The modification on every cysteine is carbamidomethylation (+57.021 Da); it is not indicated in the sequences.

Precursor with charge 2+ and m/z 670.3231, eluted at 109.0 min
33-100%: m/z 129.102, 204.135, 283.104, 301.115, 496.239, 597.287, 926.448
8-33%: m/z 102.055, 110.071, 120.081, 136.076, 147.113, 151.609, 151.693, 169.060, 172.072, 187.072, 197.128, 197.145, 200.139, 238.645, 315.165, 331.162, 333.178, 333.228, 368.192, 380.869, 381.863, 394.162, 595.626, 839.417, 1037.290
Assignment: EGNLSEITYEGK (confidence 99%)
Elemental formula: C57H90N14O23 | Error: +1.0 ppm | Matched intensity: 74% | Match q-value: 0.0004 | Protein's organism: Helicobacter pylori | Measured neutral mass: 1338.632 Da | Order not shown by the fragments: E1-G2, E6-I7
Fragment matches: {"102.055": "a1", "129.102": "y1-H2O", "136.076": "Y immonium", "147.113": "y1", "169.060": "b2-H2O", "172.072": "int(GN)", "187.072": "b2", "204.135": "y2", "283.104": "b3-H2O", "301.115": "b3", "315.165": "y3-H2O", "333.178": "y3", "394.162": "int(TYE)", "496.239": "y4", "597.287": "y5", "839.417": "y7", "926.448": "y8"}

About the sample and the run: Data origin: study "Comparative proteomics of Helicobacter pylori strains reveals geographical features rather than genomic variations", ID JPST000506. The sample: organism: Helicobacter pylori. Protein cleavage by trypsin.